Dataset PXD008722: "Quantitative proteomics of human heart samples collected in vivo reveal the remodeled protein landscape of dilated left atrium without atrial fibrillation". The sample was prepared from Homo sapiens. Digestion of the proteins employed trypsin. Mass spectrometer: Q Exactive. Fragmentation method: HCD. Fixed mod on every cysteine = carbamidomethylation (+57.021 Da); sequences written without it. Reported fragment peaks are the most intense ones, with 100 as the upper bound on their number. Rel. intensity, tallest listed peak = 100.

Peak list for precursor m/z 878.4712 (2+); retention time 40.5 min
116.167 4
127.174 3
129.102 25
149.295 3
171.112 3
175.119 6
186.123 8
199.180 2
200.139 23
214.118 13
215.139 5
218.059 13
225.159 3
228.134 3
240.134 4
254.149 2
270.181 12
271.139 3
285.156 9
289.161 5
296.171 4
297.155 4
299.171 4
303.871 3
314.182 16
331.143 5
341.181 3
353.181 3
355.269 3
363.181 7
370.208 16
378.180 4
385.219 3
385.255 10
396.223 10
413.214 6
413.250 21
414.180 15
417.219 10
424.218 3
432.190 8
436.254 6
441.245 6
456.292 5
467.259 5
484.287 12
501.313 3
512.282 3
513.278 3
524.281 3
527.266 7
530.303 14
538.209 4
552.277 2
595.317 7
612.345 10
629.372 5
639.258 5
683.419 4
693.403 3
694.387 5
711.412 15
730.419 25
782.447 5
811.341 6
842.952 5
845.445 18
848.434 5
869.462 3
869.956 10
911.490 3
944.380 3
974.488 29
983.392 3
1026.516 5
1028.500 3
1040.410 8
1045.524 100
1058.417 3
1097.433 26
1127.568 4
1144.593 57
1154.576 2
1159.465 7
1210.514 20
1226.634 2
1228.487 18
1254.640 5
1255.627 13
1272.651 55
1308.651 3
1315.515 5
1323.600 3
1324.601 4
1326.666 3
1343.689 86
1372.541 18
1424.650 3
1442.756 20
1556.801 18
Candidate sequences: {"AKNVAQVAEDTVLQNR": "99%"}
Modifications: none | Calculated monoisotopic mass: 1754.9275 Da | Cleavages seen: 15 of 15 | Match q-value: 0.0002 | Source protein: Talin-2 (TLN2, Q9Y4G6) | Protein positions: 689-704 | Taxon: Homo sapiens | Neutral mass: 1754.928 Da | Order taken from the database: none
Ions assigned: 171.112 is VA internal, 175.119 is y1, 186.123 is NV-CO internal, 200.139 is b2, 214.118 is NV internal, 228.134 is QV internal, 285.156 is NVA internal, 289.161 is y2, 296.171 is b3-H2O, 297.155 is b3-NH3, 299.171 is VAQ internal, 314.182 is b3, 370.208 is AQVA internal, 385.255 is a4, 396.223 is b4-NH3, 413.214 is NVAQ internal, 413.250 is b4, 417.219 is y3, 456.292 is a5, 467.259 is b5-NH3, 484.287 is b5, 513.278 is y4-NH3, 530.303 is y4, 595.317 is b6-NH3, 612.345 is b6, 629.372 is y5, 683.419 is a7, 693.403 is b7-H2O, 694.387 is b7-NH3, 711.412 is b7, 730.419 is y6, 782.447 is b8, 842.952 is y15(2+), 845.445 is y7, 869.462 is precursor-H2O(2+), 869.956 is precursor-NH3(2+), 911.490 is b9, 974.488 is y8, 1026.516 is b10, 1028.500 is y9-NH3, 1045.524 is y9, 1127.568 is b11, 1144.593 is y10, 1226.634 is b12, 1254.640 is y11-H2O, 1255.627 is y11-NH3, 1272.651 is y11, 1326.666 is y12-NH3, 1343.689 is y12, 1442.756 is y13, 1556.801 is y14
Another precursor seems to contribute: GCITIIGGGDTATCCAK (2+, m/z 877.90): 218.059 is b2, 331.143 is b3, 378.180 is y3, 432.190 is b4, 538.209 is y4, 639.258 is y5, 811.341 is y7, 983.392 is y9, 1040.410 is y10, 1097.433 is y11, 1210.514 is y12, 1323.600 is y13, 1424.650 is y14